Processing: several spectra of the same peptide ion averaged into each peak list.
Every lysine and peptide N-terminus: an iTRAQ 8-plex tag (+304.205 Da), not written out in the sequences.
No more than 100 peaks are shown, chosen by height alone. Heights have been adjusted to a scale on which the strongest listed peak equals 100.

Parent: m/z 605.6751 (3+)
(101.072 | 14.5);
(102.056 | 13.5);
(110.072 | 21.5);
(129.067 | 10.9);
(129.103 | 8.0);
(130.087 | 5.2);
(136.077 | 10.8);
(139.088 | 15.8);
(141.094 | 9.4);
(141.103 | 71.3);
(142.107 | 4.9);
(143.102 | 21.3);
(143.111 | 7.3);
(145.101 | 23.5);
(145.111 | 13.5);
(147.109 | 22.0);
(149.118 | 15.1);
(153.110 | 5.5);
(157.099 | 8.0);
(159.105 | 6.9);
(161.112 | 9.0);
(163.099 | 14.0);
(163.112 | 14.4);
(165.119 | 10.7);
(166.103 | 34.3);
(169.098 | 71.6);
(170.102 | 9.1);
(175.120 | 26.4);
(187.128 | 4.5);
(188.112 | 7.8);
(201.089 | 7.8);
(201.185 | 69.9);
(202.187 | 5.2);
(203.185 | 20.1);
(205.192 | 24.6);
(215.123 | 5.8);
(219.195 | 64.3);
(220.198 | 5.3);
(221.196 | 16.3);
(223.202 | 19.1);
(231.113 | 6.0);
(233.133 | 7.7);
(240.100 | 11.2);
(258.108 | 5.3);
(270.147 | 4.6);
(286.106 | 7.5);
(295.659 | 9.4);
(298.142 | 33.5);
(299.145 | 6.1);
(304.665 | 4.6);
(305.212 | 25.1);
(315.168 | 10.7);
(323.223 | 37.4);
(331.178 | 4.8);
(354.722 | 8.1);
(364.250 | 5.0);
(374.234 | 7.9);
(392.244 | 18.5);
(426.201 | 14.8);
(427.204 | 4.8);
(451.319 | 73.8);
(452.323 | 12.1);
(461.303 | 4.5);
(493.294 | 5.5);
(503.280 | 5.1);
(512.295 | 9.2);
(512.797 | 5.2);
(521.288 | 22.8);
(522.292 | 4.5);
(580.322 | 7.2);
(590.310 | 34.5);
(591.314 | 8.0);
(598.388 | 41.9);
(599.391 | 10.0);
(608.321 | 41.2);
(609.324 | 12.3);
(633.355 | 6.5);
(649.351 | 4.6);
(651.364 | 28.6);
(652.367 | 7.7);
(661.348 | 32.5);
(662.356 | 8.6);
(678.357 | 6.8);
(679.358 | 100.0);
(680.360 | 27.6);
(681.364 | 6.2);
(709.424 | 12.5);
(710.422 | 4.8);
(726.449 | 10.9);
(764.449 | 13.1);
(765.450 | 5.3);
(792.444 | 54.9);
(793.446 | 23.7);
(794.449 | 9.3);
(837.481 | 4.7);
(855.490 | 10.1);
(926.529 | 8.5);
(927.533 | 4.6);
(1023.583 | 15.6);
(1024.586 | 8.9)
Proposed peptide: SESAIPAEQFK
Match confidence: very high
Monoisotopic mass: 1814.0035 Da
Source protein: Small ribosomal subunit protein bS1 (rpsA, P0AG67)
Protein's organism: Escherichia coli
Residues the ladder does not order: none
Explained peaks: 679.358 b4; 451.319 y1; 792.444 b5; 598.388 y2; 608.321 b3; 590.310 b3-H2O; 298.142 PAE internal; 661.348 b4-H2O; 651.364 a4; 680.360 b4 13C; 305.212 tag ion; 793.446 b5 13C; 521.288 b2; 392.244 b1; 1023.583 y6; 426.201 PAEQ internal; 101.072 imm Q; 102.056 imm E; 764.449 a5; 709.424 y3-NH3; 609.324 b3 13C; 452.323 y1 13C; 726.449 y3; 855.490 y4; 599.391 y2 13C; 794.449 b5 13C2; 512.295 y6^2; 1024.586 y6 13C; 662.356 b4-H2O 13C; 926.529 y5; 591.314 b3-H2O 13C; 652.367 a4 13C; 580.322 a3; 681.364 b4 13C2; 299.145 PAE internal 13C; 493.294 a2; 765.450 a5 13C; 512.797 y6^2 13C; 503.280 b2-H2O; 364.250 a1; 427.204 PAEQ internal 13C; 710.422 y3-NH3 13C; 837.481 y4-H2O; 927.533 y5 13C; 522.292 b2 13C

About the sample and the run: The specimen is from Escherichia coli. MS2 fragmentation method: HCD.